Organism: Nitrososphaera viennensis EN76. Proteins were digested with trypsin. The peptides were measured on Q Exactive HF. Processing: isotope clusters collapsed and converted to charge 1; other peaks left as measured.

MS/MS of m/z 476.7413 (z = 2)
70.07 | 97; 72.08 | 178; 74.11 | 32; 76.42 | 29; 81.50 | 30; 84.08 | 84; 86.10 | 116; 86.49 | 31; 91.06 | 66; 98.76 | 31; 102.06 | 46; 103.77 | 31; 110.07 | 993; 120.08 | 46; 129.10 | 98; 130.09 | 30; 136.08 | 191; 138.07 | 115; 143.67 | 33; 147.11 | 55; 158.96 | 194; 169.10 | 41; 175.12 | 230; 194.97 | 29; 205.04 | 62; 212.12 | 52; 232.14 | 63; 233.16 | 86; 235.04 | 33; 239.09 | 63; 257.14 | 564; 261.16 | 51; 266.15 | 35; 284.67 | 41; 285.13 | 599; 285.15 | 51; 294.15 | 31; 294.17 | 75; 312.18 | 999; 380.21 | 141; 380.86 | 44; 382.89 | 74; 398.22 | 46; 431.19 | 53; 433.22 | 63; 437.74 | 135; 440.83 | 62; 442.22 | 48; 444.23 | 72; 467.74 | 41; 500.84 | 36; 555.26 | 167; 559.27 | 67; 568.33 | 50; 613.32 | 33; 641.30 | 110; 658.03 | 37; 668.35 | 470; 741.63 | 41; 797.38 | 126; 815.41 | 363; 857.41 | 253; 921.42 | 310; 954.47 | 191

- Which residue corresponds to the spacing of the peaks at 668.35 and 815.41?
  Delta = 147.06; match: phenylalanine (F) (residue mass 147.07).

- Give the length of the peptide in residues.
  Residue count: 8.

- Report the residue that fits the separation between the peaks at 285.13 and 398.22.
  Gap: 113.09 | Match: leucine or isoleucine (L/I) | Residue mass: 113.08

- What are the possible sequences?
  HFLAGDHR
Confidence in the match: 0.99

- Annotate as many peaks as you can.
  86.10 L/I immonium, 110.07 H immonium, 120.08 F immonium, 175.12 y1, 233.16 FL-CO internal, 257.14 a2, 261.16 FL internal, 285.13 b2, 294.17 y2-H2O, 312.18 y2, 380.21 b3-H2O, 398.22 b3, 555.26 y5, 641.30 b6, 668.35 y6, 815.41 y7

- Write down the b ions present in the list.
  b2, b3 and b6.

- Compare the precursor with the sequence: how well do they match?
  Referenced to the computed m/z of 476.7410, the error is +0.6 ppm.

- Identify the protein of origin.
  30S ribosomal protein S9 (rps9p, A0A060HLY8), residues 128 to 135.